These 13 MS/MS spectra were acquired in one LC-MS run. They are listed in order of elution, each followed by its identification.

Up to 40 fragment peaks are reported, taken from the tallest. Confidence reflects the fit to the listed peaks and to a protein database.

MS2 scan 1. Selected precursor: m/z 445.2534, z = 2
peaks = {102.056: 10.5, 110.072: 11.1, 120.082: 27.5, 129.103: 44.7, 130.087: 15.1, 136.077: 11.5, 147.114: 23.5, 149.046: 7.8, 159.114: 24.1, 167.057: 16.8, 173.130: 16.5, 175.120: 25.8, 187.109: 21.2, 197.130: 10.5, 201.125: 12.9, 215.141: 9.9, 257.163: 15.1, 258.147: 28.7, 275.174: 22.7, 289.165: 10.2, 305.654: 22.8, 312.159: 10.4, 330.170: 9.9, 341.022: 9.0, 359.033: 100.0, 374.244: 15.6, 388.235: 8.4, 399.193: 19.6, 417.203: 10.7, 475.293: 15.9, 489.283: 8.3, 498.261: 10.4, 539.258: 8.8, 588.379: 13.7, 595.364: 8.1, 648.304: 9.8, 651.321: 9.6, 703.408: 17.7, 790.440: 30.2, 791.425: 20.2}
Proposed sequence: VSDLTVQK
Posterior probability: 0.99
Other contenders: none
Elemental formula: C38H68N10O14 | Explained intensity: 45% | Bonds covered: 7 of 7 | Residues whose order the peaks leave open: none
Annotated peaks:
129.103 y1-H2O
130.087 y1-NH3
147.114 y1
159.114 a2
187.109 b2
257.163 y2-H2O
258.147 y2-NH3
275.174 y2
312.159 int DLT-H2O
330.170 int DLT
374.244 y3
417.203 int SDLT
475.293 y4
498.261 b5-H2O
588.379 y5
703.408 y6
790.440 y7

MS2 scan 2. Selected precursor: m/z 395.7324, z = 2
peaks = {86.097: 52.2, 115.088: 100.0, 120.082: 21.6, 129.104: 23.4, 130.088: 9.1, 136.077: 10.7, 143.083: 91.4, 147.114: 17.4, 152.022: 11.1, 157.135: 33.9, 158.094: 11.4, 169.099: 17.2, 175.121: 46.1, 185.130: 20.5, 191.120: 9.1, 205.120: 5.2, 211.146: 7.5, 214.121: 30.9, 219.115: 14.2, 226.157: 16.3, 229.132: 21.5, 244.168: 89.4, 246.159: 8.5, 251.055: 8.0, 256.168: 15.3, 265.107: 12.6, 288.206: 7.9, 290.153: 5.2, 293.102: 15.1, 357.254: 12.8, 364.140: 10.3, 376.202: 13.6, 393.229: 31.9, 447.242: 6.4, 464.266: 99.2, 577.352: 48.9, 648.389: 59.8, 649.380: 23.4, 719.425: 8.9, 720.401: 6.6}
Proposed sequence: AAALAFAR
Posterior probability: 0.99
Other contenders: none
Elemental formula: C36H59N11O9 | Explained intensity: 71% | Bonds covered: 7 of 7 | Taxon: Sus scrofa | Residues whose order the peaks leave open: none
Annotated peaks:
86.097 immonium L/I
115.088 a2
120.082 immonium F
143.083 b2
157.135 int AL-CO
158.094 y1-NH3
175.121 y1
185.130 int AL
191.120 int AF-CO
214.121 b3
219.115 int AF
229.132 y2-NH3
246.159 y2
256.168 int AAL
290.153 int AFA
376.202 y3-NH3
393.229 y3
447.242 y4-NH3
464.266 y4
577.352 y5
648.389 y6
719.425 y7

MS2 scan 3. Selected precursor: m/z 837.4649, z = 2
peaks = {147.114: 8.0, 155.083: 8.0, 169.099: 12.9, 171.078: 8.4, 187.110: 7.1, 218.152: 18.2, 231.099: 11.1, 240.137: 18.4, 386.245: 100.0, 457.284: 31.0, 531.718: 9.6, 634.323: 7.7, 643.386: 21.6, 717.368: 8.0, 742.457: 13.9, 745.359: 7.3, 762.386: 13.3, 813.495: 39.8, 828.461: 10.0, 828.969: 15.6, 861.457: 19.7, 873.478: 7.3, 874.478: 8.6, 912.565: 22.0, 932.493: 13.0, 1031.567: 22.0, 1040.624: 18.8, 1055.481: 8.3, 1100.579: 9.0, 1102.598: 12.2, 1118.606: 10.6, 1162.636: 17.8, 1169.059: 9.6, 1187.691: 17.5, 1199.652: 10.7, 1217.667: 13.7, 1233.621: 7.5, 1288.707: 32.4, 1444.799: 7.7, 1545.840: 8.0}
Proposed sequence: KTEQFQVAVSVAPAAK
Posterior probability: 0.99
Other contenders: none
Elemental formula: C75H124N20O23 | Explained intensity: 84% | Bonds covered: 13 of 15 | Residues whose order the peaks leave open: E3-Q4, P13-A14
Annotated peaks:
147.114 y1
169.099 int AP
187.110 int VS
218.152 y2
231.099 int TE
240.137 int APA
386.245 y4
457.284 y5
634.323 b5
643.386 y7
742.457 y8
745.359 b6-NH3
762.386 b6
813.495 y9
828.461 parent-H2O++
828.969 parent-NH3++
861.457 b7
912.565 y10
932.493 b8
1031.567 b9
1040.624 y11
1100.579 b10-H2O
1118.606 b10
1187.691 y12
1199.652 b11-H2O
1217.667 b11
1288.707 b12
1444.799 y14
1545.840 y15

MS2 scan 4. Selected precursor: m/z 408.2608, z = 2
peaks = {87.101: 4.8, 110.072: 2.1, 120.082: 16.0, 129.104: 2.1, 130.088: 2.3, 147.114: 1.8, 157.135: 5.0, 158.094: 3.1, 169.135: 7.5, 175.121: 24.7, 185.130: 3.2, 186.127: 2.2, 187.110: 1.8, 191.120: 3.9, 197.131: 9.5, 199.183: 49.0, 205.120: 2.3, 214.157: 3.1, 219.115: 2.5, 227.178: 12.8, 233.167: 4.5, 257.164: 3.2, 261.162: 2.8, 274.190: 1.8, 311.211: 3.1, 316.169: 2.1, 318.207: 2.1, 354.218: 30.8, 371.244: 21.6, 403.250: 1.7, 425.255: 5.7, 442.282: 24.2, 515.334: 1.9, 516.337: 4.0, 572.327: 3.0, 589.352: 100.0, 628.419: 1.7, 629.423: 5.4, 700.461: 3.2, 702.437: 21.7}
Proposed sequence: ILFAPVR
Posterior probability: 0.99
Other contenders: none
Elemental formula: C40H66N10O8 | Explained intensity: 87% | Bonds covered: 6 of 6 | Residues whose order the peaks leave open: none
Annotated peaks:
120.082 immonium F
158.094 y1-NH3
169.135 int PV-CO
175.121 y1
191.120 int FA-CO
197.131 int PV
199.183 a2
219.115 int FA
227.178 b2
233.167 int LF-CO
257.164 y2-NH3
261.162 int LF
274.190 y2
316.169 int FAP
354.218 y3-NH3
371.244 y3
425.255 y4-NH3
442.282 y4
572.327 y5-NH3
589.352 y5
702.437 y6

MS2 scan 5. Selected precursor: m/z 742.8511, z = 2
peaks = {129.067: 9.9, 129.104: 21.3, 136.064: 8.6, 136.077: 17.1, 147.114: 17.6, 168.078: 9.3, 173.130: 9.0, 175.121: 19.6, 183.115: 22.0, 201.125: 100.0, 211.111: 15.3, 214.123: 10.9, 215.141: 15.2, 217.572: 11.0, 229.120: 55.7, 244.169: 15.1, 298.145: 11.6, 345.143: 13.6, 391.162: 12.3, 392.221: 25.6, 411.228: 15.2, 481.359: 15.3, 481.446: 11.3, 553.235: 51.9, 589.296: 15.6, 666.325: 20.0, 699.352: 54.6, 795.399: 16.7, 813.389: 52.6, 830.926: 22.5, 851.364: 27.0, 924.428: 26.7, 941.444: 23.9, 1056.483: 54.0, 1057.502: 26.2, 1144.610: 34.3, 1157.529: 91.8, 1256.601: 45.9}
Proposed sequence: EVVTDQFLC(cm)SGTK
Posterior probability: 0.99
Other contenders: none
Elemental formula: C63H101N15O24S | Explained intensity: 62% | Bonds covered: 9 of 12 | Residues whose order the peaks leave open: E1-V2, S10-T12
Annotated peaks:
129.104 y1-H2O
147.114 y1
201.125 a2
211.111 b2-H2O
229.120 b2
345.143 int TDQ
392.221 y4
411.228 b4-H2O
553.235 y5
666.325 y6
813.389 y7
924.428 y8-NH3
941.444 y8
1056.483 y9
1157.529 y10
1256.601 y11

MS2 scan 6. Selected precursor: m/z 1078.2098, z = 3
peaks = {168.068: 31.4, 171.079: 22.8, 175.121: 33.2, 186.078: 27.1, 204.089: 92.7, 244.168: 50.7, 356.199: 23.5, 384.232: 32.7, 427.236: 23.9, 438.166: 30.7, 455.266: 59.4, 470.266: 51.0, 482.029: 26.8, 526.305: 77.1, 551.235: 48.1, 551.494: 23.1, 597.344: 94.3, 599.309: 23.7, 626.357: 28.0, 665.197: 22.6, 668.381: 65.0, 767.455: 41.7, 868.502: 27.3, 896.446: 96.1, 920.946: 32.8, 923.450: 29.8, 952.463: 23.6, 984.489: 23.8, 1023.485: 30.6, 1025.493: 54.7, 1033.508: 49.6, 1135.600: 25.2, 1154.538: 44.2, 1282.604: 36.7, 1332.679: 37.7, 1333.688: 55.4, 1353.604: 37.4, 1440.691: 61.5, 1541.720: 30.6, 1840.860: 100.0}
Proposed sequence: AVAAAAAAAVTPTAIAAPTTTSAQEEPEAEPEPK
Posterior probability: 0.90
Other contenders: none
Elemental formula: C139H226N36O52 | Explained intensity: 53% | Bonds covered: 16 of 33 | Residues whose order the peaks leave open: A1-A5, P12-A17, P18-T20, T21-A23, P27-A29, P31-E32, P33-K34
Annotated peaks:
244.168 y2
384.232 b5
455.266 b6
470.266 y4
526.305 b7
597.344 b8
599.309 y5
668.381 b9
767.455 b10
868.502 b11
896.446 y8
920.946 y17++
1025.493 y9
1154.538 y10
1282.604 y11
1541.720 y14
1840.860 y17

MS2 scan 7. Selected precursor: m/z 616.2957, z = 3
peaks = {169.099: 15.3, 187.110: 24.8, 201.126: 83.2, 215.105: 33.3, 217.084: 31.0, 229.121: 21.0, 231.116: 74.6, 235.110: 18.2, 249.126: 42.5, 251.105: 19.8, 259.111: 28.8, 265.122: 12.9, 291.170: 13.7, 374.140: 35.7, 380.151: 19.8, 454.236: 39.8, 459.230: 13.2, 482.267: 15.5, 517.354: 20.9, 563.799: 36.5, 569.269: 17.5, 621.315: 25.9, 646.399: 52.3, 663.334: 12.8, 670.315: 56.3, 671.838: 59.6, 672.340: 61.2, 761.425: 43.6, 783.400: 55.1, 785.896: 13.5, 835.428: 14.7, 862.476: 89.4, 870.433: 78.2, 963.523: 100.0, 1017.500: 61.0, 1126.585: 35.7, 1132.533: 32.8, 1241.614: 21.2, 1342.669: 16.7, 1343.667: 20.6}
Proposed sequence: EFDITDYTTDETLRK
Posterior probability: 0.99
Other contenders: none
Elemental formula: C80H123N19O31 | Explained intensity: 60% | Bonds covered: 9 of 14 | Residues whose order the peaks leave open: E1-F2, D3-I4, T12-K15
Annotated peaks:
201.126 int DI-CO
217.084 int TD
229.121 int DI
249.126 a2
259.111 b2-H2O
265.122 int YT
374.140 b3-H2O
380.151 int TDY
482.267 y8++
517.354 y4
563.799 y9++
621.315 y10++
646.399 y5
671.838 y11++
672.340 y11++ isotope
761.425 y6
785.896 y13++
862.476 y7
963.523 y8
1126.585 y9
1241.614 y10
1342.669 y11
1343.667 y11 isotope

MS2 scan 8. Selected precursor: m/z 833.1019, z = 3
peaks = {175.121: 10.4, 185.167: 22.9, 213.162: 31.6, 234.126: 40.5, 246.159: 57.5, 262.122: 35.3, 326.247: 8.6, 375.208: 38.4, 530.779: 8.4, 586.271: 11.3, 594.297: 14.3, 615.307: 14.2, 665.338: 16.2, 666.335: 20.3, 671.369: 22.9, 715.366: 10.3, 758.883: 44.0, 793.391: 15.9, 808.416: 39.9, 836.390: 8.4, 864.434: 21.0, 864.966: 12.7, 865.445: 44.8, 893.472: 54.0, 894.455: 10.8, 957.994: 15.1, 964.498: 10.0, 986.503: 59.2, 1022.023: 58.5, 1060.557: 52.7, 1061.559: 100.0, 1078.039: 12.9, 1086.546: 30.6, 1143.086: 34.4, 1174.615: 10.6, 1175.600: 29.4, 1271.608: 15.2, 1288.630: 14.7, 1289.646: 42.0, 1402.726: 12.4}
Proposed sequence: VLLEAGEGLVSVTPTTGSDGRPDAR
Posterior probability: 0.99
Other contenders: none
Elemental formula: C105H177N31O39 | Explained intensity: 53% | Bonds covered: 14 of 24 | Residues whose order the peaks leave open: V1-L2, V12-T13, P14-D19, G20-D23
Annotated peaks:
175.121 y1
185.167 a2
213.162 b2
246.159 y2
326.247 b3
615.307 y12++
671.369 y6
715.366 y14++
758.883 y15++
808.416 y16++
864.966 y17++
893.472 y18++
957.994 y19++
986.503 y20++
1022.023 y21++
1060.557 b22-NH3++
1078.039 y22-NH3++
1086.546 y22++
1143.086 y23++

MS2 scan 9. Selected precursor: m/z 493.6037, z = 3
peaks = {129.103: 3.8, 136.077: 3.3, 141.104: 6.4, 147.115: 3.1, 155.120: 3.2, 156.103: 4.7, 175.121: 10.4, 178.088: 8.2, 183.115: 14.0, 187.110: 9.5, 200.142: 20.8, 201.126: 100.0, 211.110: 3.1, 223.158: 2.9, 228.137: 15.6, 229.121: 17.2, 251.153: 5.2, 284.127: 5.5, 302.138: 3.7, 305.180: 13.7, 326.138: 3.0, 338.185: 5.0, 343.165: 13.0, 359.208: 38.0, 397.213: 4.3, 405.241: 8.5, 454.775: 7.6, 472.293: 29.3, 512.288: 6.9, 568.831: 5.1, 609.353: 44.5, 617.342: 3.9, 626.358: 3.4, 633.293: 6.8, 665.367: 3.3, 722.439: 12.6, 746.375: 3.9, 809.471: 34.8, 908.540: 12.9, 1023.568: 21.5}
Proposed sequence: DLNLDVSIHLPSR
Posterior probability: 0.99
Other contenders: none
Elemental formula: C64H107N19O21 | Explained intensity: 83% | Bonds covered: 10 of 12 | Residues whose order the peaks leave open: D1-L2, P11-S12
Annotated peaks:
175.121 y1
187.110 int VS
201.126 a2
211.110 b2-H2O
223.158 int IH-CO
228.137 y4-NH3++
229.121 b2
251.153 int IH
284.127 int DVS-H2O
302.138 int DVS
305.180 y5++
326.138 b3-NH3
338.185 int SIH
343.165 b3
359.208 y3
405.241 y7++
454.775 y8++
472.293 y4
512.288 y9++
568.831 y10++
609.353 y5
617.342 y11-NH3++
722.439 y6
809.471 y7
908.540 y8
1023.568 y9

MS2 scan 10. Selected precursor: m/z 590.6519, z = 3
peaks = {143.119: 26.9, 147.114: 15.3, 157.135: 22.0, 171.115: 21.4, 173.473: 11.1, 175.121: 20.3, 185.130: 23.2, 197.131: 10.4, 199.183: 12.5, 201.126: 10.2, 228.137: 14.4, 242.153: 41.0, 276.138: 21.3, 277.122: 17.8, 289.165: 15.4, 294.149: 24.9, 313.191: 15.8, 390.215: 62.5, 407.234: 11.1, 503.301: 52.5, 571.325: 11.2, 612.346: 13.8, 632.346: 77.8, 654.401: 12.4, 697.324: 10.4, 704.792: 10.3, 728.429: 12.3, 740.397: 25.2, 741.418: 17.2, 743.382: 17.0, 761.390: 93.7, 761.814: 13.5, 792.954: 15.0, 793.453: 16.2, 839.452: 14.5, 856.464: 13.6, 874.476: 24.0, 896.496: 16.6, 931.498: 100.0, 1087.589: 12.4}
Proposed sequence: VAGALAEAGVGLEEITNR
Posterior probability: 0.99
Other contenders: none
Elemental formula: C75H128N22O27 | Explained intensity: 73% | Bonds covered: 13 of 17 | Residues whose order the peaks leave open: V1-A2, A4-E7
Annotated peaks:
143.119 a2
157.135 int AL-CO
171.115 b2
175.121 y1
185.130 int AL
228.137 b3
242.153 int GAL
289.165 y2
313.191 int AGAL
390.215 y3
503.301 y4
612.346 b7
632.346 y5
740.397 b9
743.382 y6-H2O
761.390 y6
856.464 y7-H2O
874.476 y7
896.496 b11
931.498 y8
1087.589 y10

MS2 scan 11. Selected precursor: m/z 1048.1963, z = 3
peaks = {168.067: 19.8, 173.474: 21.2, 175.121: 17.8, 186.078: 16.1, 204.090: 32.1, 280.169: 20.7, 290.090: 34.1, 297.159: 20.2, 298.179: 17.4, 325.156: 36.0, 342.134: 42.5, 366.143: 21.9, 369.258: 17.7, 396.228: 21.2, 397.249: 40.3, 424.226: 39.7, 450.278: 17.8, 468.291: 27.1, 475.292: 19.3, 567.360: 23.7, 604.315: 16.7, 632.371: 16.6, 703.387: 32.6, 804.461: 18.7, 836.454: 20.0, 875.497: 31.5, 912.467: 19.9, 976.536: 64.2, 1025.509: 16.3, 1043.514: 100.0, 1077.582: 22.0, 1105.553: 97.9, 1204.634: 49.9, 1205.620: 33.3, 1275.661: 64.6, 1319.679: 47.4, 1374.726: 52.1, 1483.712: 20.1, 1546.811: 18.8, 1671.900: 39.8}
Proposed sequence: KEAVGNDESLPEDVLNLDDLTADTLTNLK
Posterior probability: 0.90
Other contenders: none
Elemental formula: C133H220N34O53 | Explained intensity: 38% | Bonds covered: 9 of 28 | Residues whose order the peaks leave open: K1-L10, P11-V14, N16-L17, D19-L20, D23-L25, T26-K29
Annotated peaks:
280.169 int SLP-H2O
298.179 int SLP
342.134 int PED
475.292 y4
804.461 y7
875.497 y8
912.467 b17++
976.536 y9
1025.509 b10-H2O
1043.514 b10
1204.634 y11
1319.679 y12
1483.712 b14
1546.811 y14

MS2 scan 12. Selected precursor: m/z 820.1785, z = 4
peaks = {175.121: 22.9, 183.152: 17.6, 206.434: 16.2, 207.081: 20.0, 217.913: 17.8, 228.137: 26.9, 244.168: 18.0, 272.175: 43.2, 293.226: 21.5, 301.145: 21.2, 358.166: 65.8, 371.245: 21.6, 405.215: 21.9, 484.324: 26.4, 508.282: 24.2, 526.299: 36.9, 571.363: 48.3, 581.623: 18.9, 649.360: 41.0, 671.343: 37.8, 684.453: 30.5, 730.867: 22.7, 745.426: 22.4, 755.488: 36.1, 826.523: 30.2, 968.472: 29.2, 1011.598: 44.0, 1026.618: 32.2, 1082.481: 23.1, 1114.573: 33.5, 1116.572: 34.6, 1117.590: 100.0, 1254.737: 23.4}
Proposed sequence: QVALVHDPDVGPAYEFDGISGVGQAALSLVPR
Posterior probability: 0.90
Other contenders: none
Elemental formula: C147H229N39O46 | Explained intensity: 35% | Bonds covered: 10 of 31 | Residues whose order the peaks leave open: Q1-V2, A3-I19, S20-V22, G23-Q24, S28-L29
Annotated peaks:
175.121 y1
228.137 b2
272.175 y2
371.245 y3
571.363 y5
684.453 y6
755.488 y7
826.523 y8
1011.598 y10
1114.573 b11-NH3
1254.737 y13

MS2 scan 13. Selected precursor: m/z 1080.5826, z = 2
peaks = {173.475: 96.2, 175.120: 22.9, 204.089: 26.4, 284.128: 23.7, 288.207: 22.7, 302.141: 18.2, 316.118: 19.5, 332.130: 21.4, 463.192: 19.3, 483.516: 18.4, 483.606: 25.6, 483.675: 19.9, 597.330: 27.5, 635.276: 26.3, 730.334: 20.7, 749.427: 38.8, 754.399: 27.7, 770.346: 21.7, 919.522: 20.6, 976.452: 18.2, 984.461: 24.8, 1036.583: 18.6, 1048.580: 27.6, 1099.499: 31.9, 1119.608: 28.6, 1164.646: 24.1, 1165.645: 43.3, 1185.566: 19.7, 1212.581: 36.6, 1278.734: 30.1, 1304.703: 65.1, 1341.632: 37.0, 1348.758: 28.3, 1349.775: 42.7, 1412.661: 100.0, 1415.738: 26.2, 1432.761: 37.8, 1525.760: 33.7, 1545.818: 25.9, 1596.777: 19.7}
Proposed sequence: SIIAETIQGQAEAVFQDIVK
Posterior probability: 0.90
Other contenders: none
Elemental formula: C96H158N24O32 | Explained intensity: 24% | Bonds covered: 7 of 19 | Residues whose order the peaks leave open: S1-T6, G9-Q10, A13-V14, F15-K20
Annotated peaks:
597.330 b6-H2O
749.427 y6
919.522 y8
1048.580 y9
1119.608 y10
1304.703 y12
1415.738 y13-NH3
1432.761 y13
1545.818 y14

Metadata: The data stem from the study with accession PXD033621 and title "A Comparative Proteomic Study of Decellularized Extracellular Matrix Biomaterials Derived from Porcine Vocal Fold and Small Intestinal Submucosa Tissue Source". Species: Sus scrofa. The sample: material: small intestinal submucosa; treatment: decellularized (commercial). Protein cleavage by trypsin. MS instrument: Orbitrap Fusion.